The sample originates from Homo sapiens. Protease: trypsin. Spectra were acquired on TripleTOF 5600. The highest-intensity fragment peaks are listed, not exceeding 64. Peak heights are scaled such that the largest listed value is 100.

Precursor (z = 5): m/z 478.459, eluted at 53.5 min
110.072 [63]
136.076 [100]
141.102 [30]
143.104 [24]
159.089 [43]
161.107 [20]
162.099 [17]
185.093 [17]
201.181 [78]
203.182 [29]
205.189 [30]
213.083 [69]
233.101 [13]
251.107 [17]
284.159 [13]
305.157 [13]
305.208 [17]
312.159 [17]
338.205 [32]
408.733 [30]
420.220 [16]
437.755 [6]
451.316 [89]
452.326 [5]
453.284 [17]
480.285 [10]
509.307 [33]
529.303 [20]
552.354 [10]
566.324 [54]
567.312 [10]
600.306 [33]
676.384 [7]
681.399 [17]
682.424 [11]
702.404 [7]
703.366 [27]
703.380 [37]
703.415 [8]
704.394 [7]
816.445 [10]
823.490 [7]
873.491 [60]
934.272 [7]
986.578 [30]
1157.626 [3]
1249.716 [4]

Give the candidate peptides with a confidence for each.
[iTRAQ8plex]-GFGHIGIAVPDVYSAC[Methylthio]K[iTRAQ8plex] (confidence 0.99)

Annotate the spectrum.
* 110.07 = imm. H
* 136.08 = imm. Y
* 408.73 = b5²⁺
* 451.32 = y1
* 509.31 = b2
* 529.30 = b8²⁺
* 566.32 = b3
* 600.31 = y2
* 703.38 = b4
* 873.49 = b6
* 986.58 = b7

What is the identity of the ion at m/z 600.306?
The ion observed at m/z 600.306 is y2. It represents the last 2 residues (CK), charge 1+.

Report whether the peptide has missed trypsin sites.
Missed sites: 0.

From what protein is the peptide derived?
Lactoylglutathione lyase (GLO1, Q04760), residues 124 to 140.